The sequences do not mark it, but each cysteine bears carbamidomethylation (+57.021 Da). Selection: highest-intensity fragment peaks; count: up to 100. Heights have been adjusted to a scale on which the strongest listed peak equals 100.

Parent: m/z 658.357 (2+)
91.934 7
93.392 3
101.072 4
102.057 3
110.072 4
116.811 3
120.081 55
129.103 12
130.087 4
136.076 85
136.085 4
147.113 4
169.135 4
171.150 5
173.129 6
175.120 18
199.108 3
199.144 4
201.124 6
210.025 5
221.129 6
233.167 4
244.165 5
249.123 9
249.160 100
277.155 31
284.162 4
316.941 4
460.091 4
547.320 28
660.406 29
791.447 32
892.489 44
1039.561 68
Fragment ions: 249.160 a2; 136.076 Imm-Y; 1039.561 y9; 120.081 Imm-F; 892.489 y8; 791.447 y7; 277.155 b2; 660.406 y6; 547.320 y5; 175.120 y1; 249.123 int FT; 201.124 int LS; 221.129 int FT-CO; 173.129 int LS-CO
Peptide call: YIFTMLSTLAR
Chance of being right: 99%
Alternatives: none
Mods: none; Elemental formula: C61H98N14O16S; Monoisotopic mass: 1314.7006 Da; Matched intensity: 86%; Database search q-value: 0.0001; From protein: DNA topoisomerase 2-beta (TOP2B, Q02880)

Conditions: Derived from Homo sapiens. Nuclei isolated by subcellular fractionation, lysed in RIPA buffer, immunoprecipitated with anti-QKI5 or IgG plus protein A beads; eluates run on SDS-PAGE, bands excised, in-gel trypsin digestion, desalting; LC-MS/MS on Q Exactive. Sample conditions: strain: THP-1; material: nuclear lysate; treatment: anti-QKI5 immunoprecipitation. Cleavage enzyme: trypsin. Instrument: Q Exactive; fragmentation: HCD.